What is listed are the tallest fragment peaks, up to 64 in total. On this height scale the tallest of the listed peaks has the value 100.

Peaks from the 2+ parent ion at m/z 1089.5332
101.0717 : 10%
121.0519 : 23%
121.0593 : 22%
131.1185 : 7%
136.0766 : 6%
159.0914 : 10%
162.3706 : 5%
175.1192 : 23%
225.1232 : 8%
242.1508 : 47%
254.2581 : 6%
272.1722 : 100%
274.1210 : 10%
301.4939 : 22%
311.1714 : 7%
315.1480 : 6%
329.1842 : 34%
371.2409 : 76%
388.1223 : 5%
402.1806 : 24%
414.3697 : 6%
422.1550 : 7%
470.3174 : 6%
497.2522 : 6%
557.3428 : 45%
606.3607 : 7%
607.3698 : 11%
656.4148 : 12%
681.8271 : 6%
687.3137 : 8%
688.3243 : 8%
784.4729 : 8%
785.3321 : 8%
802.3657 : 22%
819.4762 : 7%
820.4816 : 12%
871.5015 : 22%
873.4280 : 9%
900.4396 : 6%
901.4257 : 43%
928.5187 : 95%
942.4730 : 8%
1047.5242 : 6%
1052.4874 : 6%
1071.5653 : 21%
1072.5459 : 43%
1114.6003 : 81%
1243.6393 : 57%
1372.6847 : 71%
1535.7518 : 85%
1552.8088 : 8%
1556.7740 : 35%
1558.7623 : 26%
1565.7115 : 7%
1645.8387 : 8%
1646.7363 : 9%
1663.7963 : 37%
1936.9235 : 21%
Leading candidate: LQSWQYEEWGSQVSVVPR (almost certain)
PTMs: none; Intensity explained: 68%; Residues the ladder does not order: L1-Q2, S14-V15
Assignments: Q immonium 101.07, Y immonium 136.08, W immonium 159.09, y1 175.12, b2-17 225.12, b2 242.15, y2 272.17, internal-SW 274.12, b3-18 311.17, internal-WQ 315.15, b3 329.18, y3 371.24, internal-QSW 402.18, internal-YEE 422.16, b4-18 497.25, y5 557.34, y6 656.41, y7 784.47, y8 871.50, y9 928.52, y10 1114.60, y11 1243.64, y12 1372.68, y13 1535.75, y14 1663.80, y16 1936.92

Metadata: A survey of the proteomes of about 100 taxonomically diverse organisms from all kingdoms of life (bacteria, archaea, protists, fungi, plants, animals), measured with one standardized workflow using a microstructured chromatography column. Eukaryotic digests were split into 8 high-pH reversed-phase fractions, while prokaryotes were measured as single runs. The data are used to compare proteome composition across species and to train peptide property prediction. Experimental condition: organism: Gallus gallus; fraction: high-pH fraction 7. Proteins were cut into peptides with trypsin. Spectra were recorded on Q Exactive using HCD fragmentation.